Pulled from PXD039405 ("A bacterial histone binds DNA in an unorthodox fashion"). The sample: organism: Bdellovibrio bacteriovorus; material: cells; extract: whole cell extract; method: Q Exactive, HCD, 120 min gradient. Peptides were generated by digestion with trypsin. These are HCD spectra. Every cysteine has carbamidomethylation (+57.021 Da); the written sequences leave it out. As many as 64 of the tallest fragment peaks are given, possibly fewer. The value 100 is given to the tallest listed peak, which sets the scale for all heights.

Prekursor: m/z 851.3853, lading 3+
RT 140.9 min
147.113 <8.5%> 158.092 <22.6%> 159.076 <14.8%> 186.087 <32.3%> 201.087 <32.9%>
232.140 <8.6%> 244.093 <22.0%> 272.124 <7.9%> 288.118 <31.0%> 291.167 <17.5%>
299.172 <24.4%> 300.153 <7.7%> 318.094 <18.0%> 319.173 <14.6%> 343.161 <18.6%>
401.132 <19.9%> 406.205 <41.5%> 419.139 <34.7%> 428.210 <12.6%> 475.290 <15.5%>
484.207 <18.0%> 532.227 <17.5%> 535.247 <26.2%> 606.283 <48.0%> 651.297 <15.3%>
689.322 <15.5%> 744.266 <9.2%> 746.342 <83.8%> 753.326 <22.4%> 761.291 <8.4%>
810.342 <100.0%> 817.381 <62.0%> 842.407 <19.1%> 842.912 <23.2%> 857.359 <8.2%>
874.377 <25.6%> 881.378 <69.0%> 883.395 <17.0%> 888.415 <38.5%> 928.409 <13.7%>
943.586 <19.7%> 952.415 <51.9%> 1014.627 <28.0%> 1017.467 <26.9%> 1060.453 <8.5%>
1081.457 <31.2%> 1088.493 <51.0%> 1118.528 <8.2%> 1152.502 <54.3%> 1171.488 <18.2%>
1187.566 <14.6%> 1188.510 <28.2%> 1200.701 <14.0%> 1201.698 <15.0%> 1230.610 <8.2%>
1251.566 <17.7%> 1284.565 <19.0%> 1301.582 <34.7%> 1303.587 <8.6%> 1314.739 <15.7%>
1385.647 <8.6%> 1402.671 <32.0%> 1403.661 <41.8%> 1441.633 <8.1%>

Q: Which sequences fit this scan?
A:
* SDDTLDNLADQLVAEAAGM(+15.99)AESSGR	0.99

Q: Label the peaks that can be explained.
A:
- y1-NH3, 158.092
- int(AE), 201.087
- y2, 232.140
- int(DQ), 244.093
- int(AEA), 272.124
- int(NLA), 299.172
- int(LAD), 300.153
- b3, 318.094
- y3, 319.173
- int(LDN), 343.161
- b4-H2O, 401.132
- y4, 406.205
- b4, 419.139
- b5, 532.227
- y5, 535.247
- y6, 606.283
- y7-CH4SO, 689.322
- b7-NH3, 744.266
- y8-CH4SO, 746.342
- y7, 753.326
- b7, 761.291
- y8, 810.342
- y9-CH4SO, 817.381
- b8-NH3, 857.359
- b8, 874.377
- y9, 881.378
- y10-CH4SO, 888.415
- y10, 952.415
- b10, 1060.453
- y11, 1081.457
- y12-CH4SO, 1088.493
- y12, 1152.502
- b11-NH3, 1171.488
- y13-CH4SO, 1187.566
- b11, 1188.510
- y13, 1251.566
- b12-NH3, 1284.565
- b12, 1301.582
Looks chimeric with: SAEVNWAEIIIALGSK [z=2] - y1 147.113, b2 159.076, b3 288.118, y3 291.167, y5 475.290, y9 943.586, y11 1200.701, y12 1314.739